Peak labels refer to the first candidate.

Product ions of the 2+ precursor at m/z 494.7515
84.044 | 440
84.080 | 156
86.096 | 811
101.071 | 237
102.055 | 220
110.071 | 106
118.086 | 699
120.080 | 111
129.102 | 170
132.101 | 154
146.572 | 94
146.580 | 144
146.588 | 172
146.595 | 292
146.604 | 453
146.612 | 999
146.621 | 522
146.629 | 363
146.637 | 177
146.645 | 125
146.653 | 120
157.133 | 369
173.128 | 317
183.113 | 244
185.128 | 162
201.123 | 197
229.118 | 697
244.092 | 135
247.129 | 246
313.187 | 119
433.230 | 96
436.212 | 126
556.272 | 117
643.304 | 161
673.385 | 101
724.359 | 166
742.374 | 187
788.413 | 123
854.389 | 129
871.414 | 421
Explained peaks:
m/z 118.09: y1 +V
m/z 247.13: y2 +E
m/z 433.23: y4 +SV
m/z 185.13: b2 +AI
m/z 313.19: b3 +Q
m/z 556.27: b5 +DQ
m/z 643.30: b6 +S
m/z 742.37: b7 +V
m/z 871.41: b8 +E
m/z 229.12: y2-H2O
m/z 724.36: b7-H2O
m/z 854.39: b8-NH3
m/z 157.13: a2
m/z 244.09: int(QD)
m/z 84.04: imm. E-H2O
m/z 86.10: imm. L/I
m/z 101.07: imm. Q
m/z 102.06: imm. E
Candidate: AIQDQSVEV 99%
Elemental formula: C41H69N11O17; Calculated mass: 987.4873 Da; Error: +1.2 ppm; Matched intensity: 51%; Cleavages seen: 6 of 8; Neutral mass: 987.488 Da; Stretches of unproven order: A1-I2, D4-Q5

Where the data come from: The sample originates from Homo sapiens. Recorded for this sample: run type: fraction series; strain: SK-N-MC expressing HLA-A*02:01; material: cells; health: Ewing sarcoma; treatment: interferon gamma; dose: 100 IU/mL; time: 24 h; extract: HLA class I peptides (bb7.2 immunoprecipitation); fraction: 3. Enzyme field: none; sample not digested. These are HCD spectra acquired on Orbitrap Fusion.